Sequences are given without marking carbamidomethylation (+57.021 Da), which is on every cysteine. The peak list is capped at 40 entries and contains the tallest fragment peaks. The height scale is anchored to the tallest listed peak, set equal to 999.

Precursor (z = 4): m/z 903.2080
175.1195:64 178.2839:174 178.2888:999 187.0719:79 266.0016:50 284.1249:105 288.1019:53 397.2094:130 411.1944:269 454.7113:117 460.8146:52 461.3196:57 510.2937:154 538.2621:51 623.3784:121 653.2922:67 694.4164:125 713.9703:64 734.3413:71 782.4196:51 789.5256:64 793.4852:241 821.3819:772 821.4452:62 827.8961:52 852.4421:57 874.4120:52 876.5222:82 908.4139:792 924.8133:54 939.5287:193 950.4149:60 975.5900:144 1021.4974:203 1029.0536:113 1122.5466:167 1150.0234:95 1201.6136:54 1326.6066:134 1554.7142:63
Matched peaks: y1 (175.1195); y4 (538.2621); y5 (653.2922); y7 (821.3819); y7++ (411.1944); y8 (908.4139); y8++ (454.7113); y9 (1021.4974); y10 (1122.5466); y12 (1326.6066); y14 (1554.7142); b2 (187.0719); b3 (284.1249); b4 (397.2094); b5 (510.2937); b6 (623.3784); b7 (694.4164); b8 (793.4852); b9-H2O (876.5222); b10-H2O (975.5900)
Putative peptide: DAPLLIAVTVLTSM(ox)EASDLVDLGM(ox)TLSPADYAER (highly likely, 90%)
Backbone bonds with an ion: 16 of 33
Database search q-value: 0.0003
Organism: Escherichia coli
Neutral mass: 3608.803 Da
Order taken from the database: D1-A2, T9-V20, D21-L22, G23-M24, P28-A29, Y31-E33

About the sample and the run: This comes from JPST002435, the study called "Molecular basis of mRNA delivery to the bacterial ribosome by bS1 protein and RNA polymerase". The sample was taken from Escherichia coli. Sample details: fraction: peptide SEC fraction 5. The enzyme used for digestion was trypsin. Fragmentation: HCD; instrument: Orbitrap Fusion Lumos.